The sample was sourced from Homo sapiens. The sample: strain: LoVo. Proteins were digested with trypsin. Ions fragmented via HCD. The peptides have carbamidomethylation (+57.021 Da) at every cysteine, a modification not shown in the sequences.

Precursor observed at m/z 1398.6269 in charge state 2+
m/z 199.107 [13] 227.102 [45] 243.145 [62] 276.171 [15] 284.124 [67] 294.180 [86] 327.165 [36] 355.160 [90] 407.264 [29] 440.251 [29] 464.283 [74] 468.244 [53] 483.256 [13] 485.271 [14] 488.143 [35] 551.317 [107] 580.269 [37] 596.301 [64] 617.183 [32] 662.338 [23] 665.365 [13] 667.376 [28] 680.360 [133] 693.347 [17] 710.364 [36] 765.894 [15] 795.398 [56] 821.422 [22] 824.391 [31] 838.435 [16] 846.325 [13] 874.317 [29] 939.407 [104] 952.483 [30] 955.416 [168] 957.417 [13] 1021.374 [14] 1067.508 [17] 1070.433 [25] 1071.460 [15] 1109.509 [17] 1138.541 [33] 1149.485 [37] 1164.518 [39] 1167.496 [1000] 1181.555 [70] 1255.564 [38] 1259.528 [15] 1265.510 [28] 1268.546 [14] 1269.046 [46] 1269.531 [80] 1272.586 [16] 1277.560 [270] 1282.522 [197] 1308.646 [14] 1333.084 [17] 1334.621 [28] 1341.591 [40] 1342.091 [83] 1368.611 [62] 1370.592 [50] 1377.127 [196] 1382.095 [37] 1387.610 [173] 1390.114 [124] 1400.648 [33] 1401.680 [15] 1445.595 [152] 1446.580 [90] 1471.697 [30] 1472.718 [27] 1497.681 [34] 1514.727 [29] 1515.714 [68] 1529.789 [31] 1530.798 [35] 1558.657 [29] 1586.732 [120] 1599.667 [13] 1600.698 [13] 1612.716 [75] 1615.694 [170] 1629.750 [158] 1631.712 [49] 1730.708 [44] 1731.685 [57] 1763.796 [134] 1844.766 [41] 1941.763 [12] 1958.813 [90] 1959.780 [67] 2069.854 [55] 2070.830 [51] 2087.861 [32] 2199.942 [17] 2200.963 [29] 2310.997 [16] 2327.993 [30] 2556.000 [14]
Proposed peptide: [Carbamyl]-AKPEGALQNNDGLYDPDCDESGLFK 0.99
Mods: carbamylation on the N-terminus
Error: +1.7 ppm
Share of listed intensity explained: 68%
Protein match: Epithelial cell adhesion molecule (EPCAM, P16422)
Species: Homo sapiens
Stretches of unproven order: P3-E4, G5-A6, L7-Q8, F24-K25
Fragment ions:
| m/z | ion |
|---|---|
| 199.107 | PE-CO internal |
| 227.102 | PE internal |
| 243.145 | b2 |
| 276.171 | y2-H2O |
| 284.124 | PEG internal |
| 294.180 | y2 |
| 355.160 | PEGA internal |
| 407.264 | y3 |
| 464.283 | y4 |
| 468.244 | PEGAL internal |
| 488.143 | DPDC internal |
| 551.317 | y5 |
| 580.269 | b6-NH3 |
| 596.301 | PEGALQ internal |
| 617.183 | PDCDE internal |
| 662.338 | y6-H2O |
| 680.360 | y6 |
| 693.347 | b7-NH3 |
| 795.398 | y7 |
| 821.422 | b8-NH3 |
| 838.435 | b8 |
| 952.483 | b9 |
| 955.416 | y8 |
| 1070.433 | y9 |
| 1149.485 | y10-H2O |
| 1164.518 | y21 2+ |
| 1167.496 | y10 |
| 1181.555 | b11 |
| 1265.510 | y11-NH3 |
| 1268.546 | y23-H2O 2+ |
| 1269.046 | y23-NH3 2+ |
| 1277.560 | y23 2+ |
| 1282.522 | y11 |
| 1333.084 | y24-NH3 2+ |
| 1334.621 | b13-NH3 |
| 1341.591 | y24 2+ |
| 1342.091 | y24 2+ iso1 |
| 1390.114 | precursor-NH3 2+ |
| 1445.595 | y12 |
| 1497.681 | b14-NH3 |
| 1514.727 | b14 |
| 1558.657 | y13 |
| 1612.716 | b15-NH3 |
| 1615.694 | y14 |
| 1629.750 | b15 |
| 1730.708 | y15 |
| 1844.766 | y16 |
| 1941.763 | y17-NH3 |
| 1958.813 | y17 |
| 2069.854 | y18-NH3 |
| 2199.942 | y19 |
| 2200.963 | y19 iso1 |
| 2310.997 | y21-NH3 |
| 2327.993 | y21 |